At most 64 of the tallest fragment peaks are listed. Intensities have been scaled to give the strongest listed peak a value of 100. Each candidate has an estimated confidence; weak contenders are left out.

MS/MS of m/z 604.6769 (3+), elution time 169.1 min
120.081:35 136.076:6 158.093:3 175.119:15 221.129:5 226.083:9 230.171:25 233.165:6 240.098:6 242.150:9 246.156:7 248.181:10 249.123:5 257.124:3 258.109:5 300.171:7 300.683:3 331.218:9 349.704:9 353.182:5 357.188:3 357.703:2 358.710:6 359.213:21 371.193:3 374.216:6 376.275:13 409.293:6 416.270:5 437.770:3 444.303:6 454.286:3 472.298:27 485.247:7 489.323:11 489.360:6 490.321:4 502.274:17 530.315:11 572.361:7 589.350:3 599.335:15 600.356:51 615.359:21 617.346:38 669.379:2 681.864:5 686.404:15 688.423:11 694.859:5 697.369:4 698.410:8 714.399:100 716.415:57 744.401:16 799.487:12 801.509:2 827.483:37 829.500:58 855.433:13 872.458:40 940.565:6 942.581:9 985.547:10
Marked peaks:
175.119: y1
246.156: y2
374.216: y3
502.274: y4
615.359: y5
744.401: y6
872.458: y7
985.547: y8
359.213: b1
472.298: b2
600.356: b3
714.399: b4
827.483: b5
940.565: b6
158.093: y1-NH3
357.188: y3-NH3
485.247: y4-NH3
855.433: y7-NH3
454.286: b2-H2O
697.369: b4-NH3
331.218: a1
444.303: a2
572.361: a3
686.404: a4
799.487: a5
240.098: internal QE-H2O
242.150: internal LQ
257.124: internal QQ
258.109: internal QE
353.182: internal IQE-H2O
371.193: internal IQE
230.171: cleaved tag
Candidate sequences: {"[+229.1629]-ELQNLIQELQQAR": "99%"}
Elemental formula: C75[13C]4H135N22[15N]O25
Mass error: -0.8 ppm
Cleavages seen: 12 of 12
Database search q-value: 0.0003

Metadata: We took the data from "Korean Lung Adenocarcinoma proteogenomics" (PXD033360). The sample was prepared from Homo sapiens. The protease used was trypsin. Acquisition: HCD on Q Exactive.